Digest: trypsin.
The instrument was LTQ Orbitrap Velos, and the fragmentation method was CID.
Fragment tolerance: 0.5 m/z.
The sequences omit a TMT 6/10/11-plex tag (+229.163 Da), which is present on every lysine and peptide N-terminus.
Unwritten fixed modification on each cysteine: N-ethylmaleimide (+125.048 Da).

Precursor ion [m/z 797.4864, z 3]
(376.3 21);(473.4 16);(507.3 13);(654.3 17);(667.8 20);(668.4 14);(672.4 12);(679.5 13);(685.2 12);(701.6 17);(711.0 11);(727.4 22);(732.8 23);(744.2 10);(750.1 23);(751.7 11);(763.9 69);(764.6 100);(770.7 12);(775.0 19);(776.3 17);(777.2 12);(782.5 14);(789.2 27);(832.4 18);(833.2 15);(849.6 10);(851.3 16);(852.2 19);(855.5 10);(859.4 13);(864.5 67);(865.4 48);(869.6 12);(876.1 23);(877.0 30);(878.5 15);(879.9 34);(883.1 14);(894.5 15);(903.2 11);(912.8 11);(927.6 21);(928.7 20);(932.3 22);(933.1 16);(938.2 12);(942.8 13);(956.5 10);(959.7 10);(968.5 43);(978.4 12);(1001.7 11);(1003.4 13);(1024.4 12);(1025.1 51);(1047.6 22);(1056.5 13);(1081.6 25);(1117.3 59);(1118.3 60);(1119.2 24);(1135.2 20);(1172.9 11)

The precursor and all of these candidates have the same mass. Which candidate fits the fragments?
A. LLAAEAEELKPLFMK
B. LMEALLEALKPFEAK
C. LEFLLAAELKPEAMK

Option: A; peptide: LLAAEAEELKPLFMK. Matched b and y ions per candidate: 15 for A, 4 for B and 6 for C.

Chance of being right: 0.99
Ion assignments:
376.3,y1
507.3,y2
654.3,y3
864.5,y5
732.8,y8(2+)
832.4,y10(2+)
968.5,y13(2+)
727.4,b5
927.6,b7
1056.5,b8
763.9,b10(2+)
942.8,b13(2+)